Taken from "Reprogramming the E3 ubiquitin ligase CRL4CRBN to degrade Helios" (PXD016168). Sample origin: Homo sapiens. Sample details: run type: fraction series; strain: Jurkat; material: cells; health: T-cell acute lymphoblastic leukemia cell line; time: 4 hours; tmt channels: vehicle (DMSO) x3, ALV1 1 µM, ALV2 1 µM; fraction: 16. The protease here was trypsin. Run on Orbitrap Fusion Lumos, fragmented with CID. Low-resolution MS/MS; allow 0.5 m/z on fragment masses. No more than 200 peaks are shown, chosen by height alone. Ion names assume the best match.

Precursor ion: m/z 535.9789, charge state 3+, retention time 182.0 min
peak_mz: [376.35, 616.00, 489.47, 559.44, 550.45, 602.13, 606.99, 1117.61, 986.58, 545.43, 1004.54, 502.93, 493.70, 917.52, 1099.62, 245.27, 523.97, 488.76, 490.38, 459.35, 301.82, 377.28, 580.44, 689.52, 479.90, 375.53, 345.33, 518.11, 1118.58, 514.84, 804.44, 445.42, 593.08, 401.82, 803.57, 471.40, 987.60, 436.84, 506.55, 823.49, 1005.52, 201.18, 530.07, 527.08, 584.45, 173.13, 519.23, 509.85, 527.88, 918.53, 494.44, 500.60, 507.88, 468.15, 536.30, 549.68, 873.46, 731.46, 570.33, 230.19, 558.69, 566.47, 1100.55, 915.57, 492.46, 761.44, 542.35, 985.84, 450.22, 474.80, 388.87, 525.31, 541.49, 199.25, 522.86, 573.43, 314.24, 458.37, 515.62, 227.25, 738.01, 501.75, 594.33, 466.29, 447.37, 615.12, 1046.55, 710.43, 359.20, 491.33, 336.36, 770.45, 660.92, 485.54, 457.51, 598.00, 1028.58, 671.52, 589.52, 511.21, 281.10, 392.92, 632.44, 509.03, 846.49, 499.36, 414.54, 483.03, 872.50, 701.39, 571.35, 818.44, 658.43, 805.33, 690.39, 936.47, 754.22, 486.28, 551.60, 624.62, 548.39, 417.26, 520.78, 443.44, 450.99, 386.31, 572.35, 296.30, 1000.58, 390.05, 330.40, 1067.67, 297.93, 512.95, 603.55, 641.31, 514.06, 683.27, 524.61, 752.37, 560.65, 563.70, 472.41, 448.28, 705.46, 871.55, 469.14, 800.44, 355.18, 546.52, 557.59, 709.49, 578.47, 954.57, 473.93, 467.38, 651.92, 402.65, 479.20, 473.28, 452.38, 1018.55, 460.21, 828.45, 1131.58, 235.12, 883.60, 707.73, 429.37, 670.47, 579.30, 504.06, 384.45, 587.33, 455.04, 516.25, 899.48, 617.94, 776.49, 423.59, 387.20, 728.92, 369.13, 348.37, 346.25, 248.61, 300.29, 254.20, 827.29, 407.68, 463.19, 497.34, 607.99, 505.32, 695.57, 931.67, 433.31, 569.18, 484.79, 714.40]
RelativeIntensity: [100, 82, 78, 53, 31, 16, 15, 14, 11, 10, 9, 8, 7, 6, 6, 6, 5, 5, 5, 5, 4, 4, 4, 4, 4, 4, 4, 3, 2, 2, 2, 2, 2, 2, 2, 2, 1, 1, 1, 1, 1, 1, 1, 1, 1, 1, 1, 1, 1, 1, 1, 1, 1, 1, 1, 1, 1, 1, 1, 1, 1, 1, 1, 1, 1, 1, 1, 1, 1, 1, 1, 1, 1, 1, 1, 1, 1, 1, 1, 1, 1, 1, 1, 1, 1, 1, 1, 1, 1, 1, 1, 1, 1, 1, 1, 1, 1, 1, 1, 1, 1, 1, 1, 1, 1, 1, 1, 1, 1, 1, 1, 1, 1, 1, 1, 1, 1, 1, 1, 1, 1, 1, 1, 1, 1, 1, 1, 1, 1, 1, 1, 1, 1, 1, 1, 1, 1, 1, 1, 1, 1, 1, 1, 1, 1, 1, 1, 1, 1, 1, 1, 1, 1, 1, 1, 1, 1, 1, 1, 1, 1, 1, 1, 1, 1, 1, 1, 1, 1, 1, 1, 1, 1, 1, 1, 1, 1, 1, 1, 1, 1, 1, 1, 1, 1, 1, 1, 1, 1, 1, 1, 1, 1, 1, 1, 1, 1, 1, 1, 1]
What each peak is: y2++ (245.27) | y3++ (301.82) | y4++ (345.33) | y1 (376.35) | y1 isotope (377.28) | b8++ (459.35) | y2 (489.47) | y2 isotope (490.38) | b9-H2O++ (493.70) | b9++ (502.93) | b10-H2O++ (550.45) | b10++ (559.44) | b11-H2O++ (606.99) | b11++ (616.00) | y4 (689.52) | y4 isotope (690.39) | b7 (804.44) | b7 isotope (805.33) | b8 (917.52) | b8 isotope (918.53) | b9-H2O (986.58) | b9-H2O isotope (987.60) | b9 (1004.54) | b9 isotope (1005.52) | b10-H2O (1099.62) | b10-H2O isotope (1100.55) | b10 (1117.61) | b10 isotope (1118.58)
Assignment: ADVFHAYLSLLK(tmt), 99%
Mods: a TMT 6/10/11-plex tag on K12 | Monoisotopic mass: 1604.9129 Da | Explained intensity: 77% | Bond coverage: 5 of 11